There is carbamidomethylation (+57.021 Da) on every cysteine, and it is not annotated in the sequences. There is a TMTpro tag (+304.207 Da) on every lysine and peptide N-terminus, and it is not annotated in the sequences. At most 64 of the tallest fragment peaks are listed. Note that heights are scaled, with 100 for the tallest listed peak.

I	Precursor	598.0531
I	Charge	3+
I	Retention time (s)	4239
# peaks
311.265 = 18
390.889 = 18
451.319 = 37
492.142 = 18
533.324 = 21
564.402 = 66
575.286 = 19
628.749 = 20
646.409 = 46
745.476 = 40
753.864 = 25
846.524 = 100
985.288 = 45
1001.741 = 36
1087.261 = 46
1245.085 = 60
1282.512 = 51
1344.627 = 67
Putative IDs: {"DLIVTPATILK": "secure, 99%"}
Modified residues: only the fixed ones
Calculated mass: 1791.1367 Da
Mass error: +0.4 ppm
Cleavages seen: 6 of 10
Protein match: Branched-chain-amino-acid aminotransferase, cytosolic (BCAT1, P54687)
Protein positions: 29-39
Taxon: Homo sapiens
Precursor neutral mass: 1791.137 Da
Labelled peaks: 451.319 -> y1; 533.324 -> b2; 564.402 -> y2; 646.409 -> b3; 745.476 -> b4; 846.524 -> b5

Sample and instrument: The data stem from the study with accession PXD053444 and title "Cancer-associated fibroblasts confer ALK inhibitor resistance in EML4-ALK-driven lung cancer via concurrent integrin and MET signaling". The sample under study is from Homo sapiens. Urea lysis, reduction/alkylation, Lys-C digestion, TMTpro 16-plex labelling, pooling, high-pH reversed-phase fractionation into 24 concatenated fractions; nanoLC C18 120-min gradient, Q Exactive HF-X, top-20 DDA. Sample conditions: run type: fraction series; extract: whole proteome (no phospho-enrichment); tmt channels: vehicle (DMSO) or ALK inhibitor (AL1), monoculture or coculture with fibroblasts, 4 replicates each; fraction: 23.